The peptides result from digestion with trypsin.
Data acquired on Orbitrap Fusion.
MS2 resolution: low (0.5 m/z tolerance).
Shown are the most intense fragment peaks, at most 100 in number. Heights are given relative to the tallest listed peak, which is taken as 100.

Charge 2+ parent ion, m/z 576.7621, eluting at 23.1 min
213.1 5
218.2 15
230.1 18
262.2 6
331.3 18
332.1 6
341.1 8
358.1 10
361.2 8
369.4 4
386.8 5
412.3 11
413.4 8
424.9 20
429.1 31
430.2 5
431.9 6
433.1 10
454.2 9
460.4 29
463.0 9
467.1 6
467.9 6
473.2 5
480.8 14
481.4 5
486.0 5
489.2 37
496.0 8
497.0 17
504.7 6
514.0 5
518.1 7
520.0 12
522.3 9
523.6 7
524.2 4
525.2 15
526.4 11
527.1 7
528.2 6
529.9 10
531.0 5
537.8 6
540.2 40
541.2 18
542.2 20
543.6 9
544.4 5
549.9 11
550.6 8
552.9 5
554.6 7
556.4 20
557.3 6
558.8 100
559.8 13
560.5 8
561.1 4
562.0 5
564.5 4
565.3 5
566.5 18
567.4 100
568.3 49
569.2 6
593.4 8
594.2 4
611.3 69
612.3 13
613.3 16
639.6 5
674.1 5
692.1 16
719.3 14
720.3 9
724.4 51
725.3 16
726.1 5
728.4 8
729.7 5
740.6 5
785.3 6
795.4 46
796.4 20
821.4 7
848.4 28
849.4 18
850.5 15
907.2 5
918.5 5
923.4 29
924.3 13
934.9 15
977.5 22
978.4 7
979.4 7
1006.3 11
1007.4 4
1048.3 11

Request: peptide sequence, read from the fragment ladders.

The precursor ion (m/z 576.7621, charge 2+) has a neutral mass of 1151.510 Da.

y-ion ladder, read starting at the C-terminus, from H2O plus a proton (19.018):
y2 262.2: +243.2 = maybe D + K/Q, or E + N, or G + W, or R + S; order not shown
y4 540.2: +278.0 = maybe D + Y, or F + M, or M + M(+15.99); order not shown
y5 611.3: +71.1 = A
y6 724.4: +113.1 = L/I
y7 795.4: +71.0 = A
y8 923.4: +128.0 = K/Q
Final y -> MH+: 229.1 = maybe D + N, or K/Q + T; order not shown

Start at 1.007 (a proton) and follow the b series from the N-terminus:
b2 230.1: +229.1 = maybe D + N, or K/Q + T; order not shown
b3 358.1: +128.0 = K/Q
b4 429.1: +71.0 = A
b5 542.2: +113.1 = L/I
b6 613.3: +71.1 = A
b7 728.4: +115.1 = D
b9 1006.3: +277.9 = maybe D + Y, or F + M, or M + M(+15.99); order not shown
How far from the last b ion to MH+ minus water? 128.2 = K/Q

The complement of y 262.2 lies 162.9 from b 728.4: Y
The complement of y 262.2 lies 115.0 from b 1006.3: D

Sequence with mass gaps: <229.1>(K/Q)ALADYD(K/Q). Each L may be isoleucine.

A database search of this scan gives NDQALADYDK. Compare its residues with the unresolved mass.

229.1 = ND (calculated 229.070)
Total: 1151.509 Da calculated, 1151.510 Da from the precursor.

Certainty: secure
Matched peaks: 262.2 [y2], 540.2 [y4], 611.3 [y5], 724.4 [y6], 795.4 [y7], 923.4 [y8], 520.0 [y9 2+], 230.1 [b2], 358.1 [b3], 429.1 [b4], 542.2 [b5], 613.3 [b6], 728.4 [b7], 1006.3 [b9], 213.1 [b2-NH3], 341.1 [b3-NH3], 524.2 [b5-H2O], 525.2 [b5-NH3], 567.4 [parent-H2O 2+], 430.2 [b4 isotope], 541.2 [y4 isotope], 612.3 [y5 isotope], 725.3 [y6 isotope], 796.4 [y7 isotope], 924.3 [y8 isotope], 1007.4 [b9 isotope]